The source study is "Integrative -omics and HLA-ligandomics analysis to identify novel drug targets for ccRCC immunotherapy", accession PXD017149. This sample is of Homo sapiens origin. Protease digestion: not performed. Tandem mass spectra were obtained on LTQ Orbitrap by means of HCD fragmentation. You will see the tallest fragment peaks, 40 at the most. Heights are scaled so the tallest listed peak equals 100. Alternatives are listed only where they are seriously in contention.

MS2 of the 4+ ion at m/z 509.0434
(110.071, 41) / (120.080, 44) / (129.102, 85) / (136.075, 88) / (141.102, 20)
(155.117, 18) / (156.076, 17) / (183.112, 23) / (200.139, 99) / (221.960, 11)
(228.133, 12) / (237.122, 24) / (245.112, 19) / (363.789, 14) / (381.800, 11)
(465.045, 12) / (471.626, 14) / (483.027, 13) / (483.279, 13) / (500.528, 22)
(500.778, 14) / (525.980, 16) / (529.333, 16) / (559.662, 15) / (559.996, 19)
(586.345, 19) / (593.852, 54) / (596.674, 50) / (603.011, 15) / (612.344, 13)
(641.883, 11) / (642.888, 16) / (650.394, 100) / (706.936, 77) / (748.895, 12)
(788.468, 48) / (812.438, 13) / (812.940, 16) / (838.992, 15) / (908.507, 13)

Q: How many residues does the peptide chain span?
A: A total of 17 residues.

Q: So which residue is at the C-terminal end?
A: Lysine, i.e. K.

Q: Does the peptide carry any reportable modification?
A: No modification to report.

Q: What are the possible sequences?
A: NIETYLLEKSRAIRQAK 0.99

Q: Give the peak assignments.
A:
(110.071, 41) [unknown] / (120.080, 44) [unknown] / (129.102, 85) [y1-18] / (136.075, 88) [imm Y] / (141.102, 20) [unknown]
(155.117, 18) [unknown] / (156.076, 17) [unknown] / (183.112, 23) [unknown] / (200.139, 99) [a2] / (221.960, 11) [unknown]
(228.133, 12) [b2] / (237.122, 24) [unknown] / (245.112, 19) [unknown] / (363.789, 14) [unknown] / (381.800, 11) [unknown]
(465.045, 12) [unknown] / (471.626, 14) [y12^3] / (483.027, 13) [unknown] / (483.279, 13) [unknown] / (500.528, 22) [unknown]
(500.778, 14) [unknown] / (525.980, 16) [y13^3] / (529.333, 16) [y9^2] / (559.662, 15) [y14^3] / (559.996, 19) [y14^3+i]
(586.345, 19) [unknown] / (593.852, 54) [y10^2] / (596.674, 50) [unknown] / (603.011, 15) [unknown] / (612.344, 13) [unknown]
(641.883, 11) [y11-17^2] / (642.888, 16) [unknown] / (650.394, 100) [y11^2] / (706.936, 77) [y12^2] / (748.895, 12) [unknown]
(788.468, 48) [y13^2] / (812.438, 13) [unknown] / (812.940, 16) [unknown] / (838.992, 15) [y14^2] / (908.507, 13) [b15^2]

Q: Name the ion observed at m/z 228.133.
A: m/z 228.133 = b2; the first 2 residues (NI), charge 1+.

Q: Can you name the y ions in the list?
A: y9, y10, y11, y12, y13 and y14.

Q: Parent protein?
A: Myosin-14 (MYH14, Q7Z406), residues 280 to 296 (not unique: other genes encoding it, 1).